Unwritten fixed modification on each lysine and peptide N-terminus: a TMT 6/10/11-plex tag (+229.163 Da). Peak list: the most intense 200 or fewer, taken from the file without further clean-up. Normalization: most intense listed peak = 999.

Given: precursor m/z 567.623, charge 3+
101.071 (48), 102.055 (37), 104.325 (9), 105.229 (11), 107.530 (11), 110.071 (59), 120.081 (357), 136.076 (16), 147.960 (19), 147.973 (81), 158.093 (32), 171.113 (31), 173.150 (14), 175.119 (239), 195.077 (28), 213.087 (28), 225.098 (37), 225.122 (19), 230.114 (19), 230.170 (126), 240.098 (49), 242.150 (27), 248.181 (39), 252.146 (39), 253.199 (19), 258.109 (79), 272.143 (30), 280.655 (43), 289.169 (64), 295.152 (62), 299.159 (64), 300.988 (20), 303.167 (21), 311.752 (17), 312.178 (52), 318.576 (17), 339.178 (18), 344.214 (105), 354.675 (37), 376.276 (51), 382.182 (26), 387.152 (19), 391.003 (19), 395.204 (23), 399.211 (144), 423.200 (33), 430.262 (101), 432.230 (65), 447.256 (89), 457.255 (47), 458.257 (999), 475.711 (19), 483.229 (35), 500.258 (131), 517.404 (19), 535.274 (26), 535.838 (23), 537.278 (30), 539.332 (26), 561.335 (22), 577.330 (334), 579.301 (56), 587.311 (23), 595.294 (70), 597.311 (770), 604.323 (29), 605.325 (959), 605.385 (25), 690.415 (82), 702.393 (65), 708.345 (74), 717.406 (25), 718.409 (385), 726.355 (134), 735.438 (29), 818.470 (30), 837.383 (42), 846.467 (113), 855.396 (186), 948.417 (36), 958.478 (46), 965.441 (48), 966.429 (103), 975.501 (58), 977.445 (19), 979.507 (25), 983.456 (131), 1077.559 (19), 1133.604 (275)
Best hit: NNFLQEEPTSHR
Confidence in the match: high
Next best: -
PTMs: only the fixed ones; Monoisotopic mass: 1699.8481 Da; Bonds covered: 11 of 11; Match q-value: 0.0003; Species: Canis lupus; Stretches of unproven order: none
Fragment assignments: 175.119 y_1, 312.178 y_2, 399.211 y_3, 500.258 y_4, 597.311 y_5, 299.159 y_5++, 726.355 y_6, 855.396 y_7, 983.456 y_8, 344.214 b_1, 458.257 b_2, 605.325 b_3, 718.409 b_4, 846.467 b_5, 158.093 y_1-NH3, 295.152 y_2-NH3, 382.182 y_3-NH3, 483.229 y_4-NH3, 579.301 y_5-H2O, 708.345 y_6-H2O, 354.675 y_6-H2O++, 837.383 y_7-H2O, 965.441 y_8-H2O, 966.429 y_8-NH3, 587.311 b_3-H2O, 958.478 b_6-NH3, 430.262 a_2, 577.330 a_3, 690.415 a_4, 818.470 a_5, 225.098 SH internal, 230.114 QE-CO internal, 240.098 QE-H2O internal, 242.150 LQ internal, 258.109 QE internal, 387.152 QEE internal, 423.200 PTSH internal, 101.071 immonium Q, 102.055 immonium E, 110.071 immonium H, 120.081 immonium F, 230.170 intact tag

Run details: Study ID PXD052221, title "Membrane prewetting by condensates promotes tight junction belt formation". Sample: Canis lupus familiaris. Sample conditions: strain: MDCK-II. Enzyme: trypsin. Which instrument? Orbitrap Fusion Lumos.